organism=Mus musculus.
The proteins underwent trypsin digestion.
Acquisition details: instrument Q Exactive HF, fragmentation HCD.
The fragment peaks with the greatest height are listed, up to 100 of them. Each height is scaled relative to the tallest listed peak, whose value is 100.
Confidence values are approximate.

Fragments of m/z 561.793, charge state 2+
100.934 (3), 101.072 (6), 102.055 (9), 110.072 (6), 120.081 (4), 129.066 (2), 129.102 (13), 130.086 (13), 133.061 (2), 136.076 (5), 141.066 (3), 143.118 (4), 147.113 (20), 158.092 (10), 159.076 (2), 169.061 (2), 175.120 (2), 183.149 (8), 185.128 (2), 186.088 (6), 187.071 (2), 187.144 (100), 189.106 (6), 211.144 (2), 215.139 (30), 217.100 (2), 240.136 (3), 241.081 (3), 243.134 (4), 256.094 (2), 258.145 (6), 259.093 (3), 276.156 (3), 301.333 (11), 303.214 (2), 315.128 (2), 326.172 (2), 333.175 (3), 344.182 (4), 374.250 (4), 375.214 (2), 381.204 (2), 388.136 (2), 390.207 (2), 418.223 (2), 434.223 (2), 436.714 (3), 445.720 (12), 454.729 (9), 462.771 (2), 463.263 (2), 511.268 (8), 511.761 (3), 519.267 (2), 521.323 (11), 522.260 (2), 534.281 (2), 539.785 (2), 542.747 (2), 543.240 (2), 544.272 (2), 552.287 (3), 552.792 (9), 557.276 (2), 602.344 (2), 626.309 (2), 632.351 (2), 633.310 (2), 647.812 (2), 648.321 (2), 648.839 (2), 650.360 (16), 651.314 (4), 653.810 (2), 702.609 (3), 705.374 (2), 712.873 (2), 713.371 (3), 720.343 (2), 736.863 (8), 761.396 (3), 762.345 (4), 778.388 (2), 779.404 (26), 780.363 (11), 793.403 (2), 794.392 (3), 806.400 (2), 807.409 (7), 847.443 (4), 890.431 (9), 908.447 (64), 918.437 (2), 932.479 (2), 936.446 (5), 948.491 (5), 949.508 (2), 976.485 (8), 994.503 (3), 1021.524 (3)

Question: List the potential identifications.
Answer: TLEEEFARK, probability 0.99

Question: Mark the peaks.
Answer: 102.06 -> Imm-E, 120.08 -> Imm-F, 129.10 -> y1-H2O, 130.09 -> y1-NH3, 147.11 -> y1, 187.14 -> a2, 215.14 -> b2, 241.08 -> int EE-H2O, 243.13 -> int LE, 259.09 -> int EE, 303.21 -> y2, 326.17 -> b3-H2O, 344.18 -> b3, 374.25 -> y3, 375.21 -> int FAR, 381.20 -> y6-H2O²⁺, 388.14 -> int EEE, 390.21 -> y6²⁺, 445.72 -> y7-H2O²⁺, 454.73 -> y7²⁺, 511.27 -> y8²⁺, 521.32 -> y4, 552.79 -> precursor-H2O²⁺, 632.35 -> y5-H2O, 650.36 -> y5, 761.40 -> y6-H2O, 779.40 -> y6, 890.43 -> y7-H2O, 908.45 -> y7, 976.49 -> b8, 1021.52 -> y8

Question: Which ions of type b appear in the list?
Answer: b2, b3 and b8.

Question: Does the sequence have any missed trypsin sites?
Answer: The enzyme failed to cut after R8, giving a count of 1.

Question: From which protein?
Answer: STE20-like serine/threonine-protein kinase (Slk, O54988), residues 1186 to 1194.

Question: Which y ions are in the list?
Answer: y1, y2, y3, y4, y5, y6, y7 and y8.